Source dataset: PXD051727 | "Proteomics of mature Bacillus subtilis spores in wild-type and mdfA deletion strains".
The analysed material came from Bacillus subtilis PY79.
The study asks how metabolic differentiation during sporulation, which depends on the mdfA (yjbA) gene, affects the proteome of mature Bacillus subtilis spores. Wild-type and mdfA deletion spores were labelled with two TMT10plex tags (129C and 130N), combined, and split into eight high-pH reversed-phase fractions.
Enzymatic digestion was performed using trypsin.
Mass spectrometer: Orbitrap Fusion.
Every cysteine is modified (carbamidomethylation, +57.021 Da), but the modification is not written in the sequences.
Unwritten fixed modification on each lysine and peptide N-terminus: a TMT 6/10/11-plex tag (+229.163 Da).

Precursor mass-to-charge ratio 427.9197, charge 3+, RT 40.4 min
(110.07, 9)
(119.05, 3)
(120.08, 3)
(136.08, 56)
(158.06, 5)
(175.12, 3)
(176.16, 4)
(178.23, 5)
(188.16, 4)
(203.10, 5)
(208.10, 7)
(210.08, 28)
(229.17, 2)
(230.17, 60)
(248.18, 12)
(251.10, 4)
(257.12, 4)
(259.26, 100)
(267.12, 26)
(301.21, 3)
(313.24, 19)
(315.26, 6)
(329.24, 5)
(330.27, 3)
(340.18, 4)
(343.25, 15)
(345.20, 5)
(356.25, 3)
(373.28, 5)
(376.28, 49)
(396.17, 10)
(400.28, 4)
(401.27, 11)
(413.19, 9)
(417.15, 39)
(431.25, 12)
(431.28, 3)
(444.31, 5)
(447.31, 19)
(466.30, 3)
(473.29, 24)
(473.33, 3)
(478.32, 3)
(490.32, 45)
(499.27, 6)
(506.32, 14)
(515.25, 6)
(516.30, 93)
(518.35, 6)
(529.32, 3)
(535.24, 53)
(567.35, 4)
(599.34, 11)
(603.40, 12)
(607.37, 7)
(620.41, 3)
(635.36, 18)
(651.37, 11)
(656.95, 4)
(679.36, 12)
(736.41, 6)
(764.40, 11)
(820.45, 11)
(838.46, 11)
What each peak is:
mz,ion
376.28,y1 +K
447.31,y2 +A
518.35,y3 +A
343.25,b1 +L
506.32,b2 +Y
635.36,b3 +E
764.40,b4 +E
315.26,a1
478.32,a2
607.37,a3
736.41,a4
136.08,immonium Y
230.17,whole tag
Best candidate: LYEEAAK 98%
Modified residues: only the fixed ones
Elemental formula: C53[13C]8H98N10[15N]2O17
Calculated mass: 1280.7382 Da
Bonds covered: 6 of 6
From protein: Chaperone protein DnaK (dnaK, P17820)
Precursor neutral mass: 1280.737 Da
Order not fixed by the main ion series: none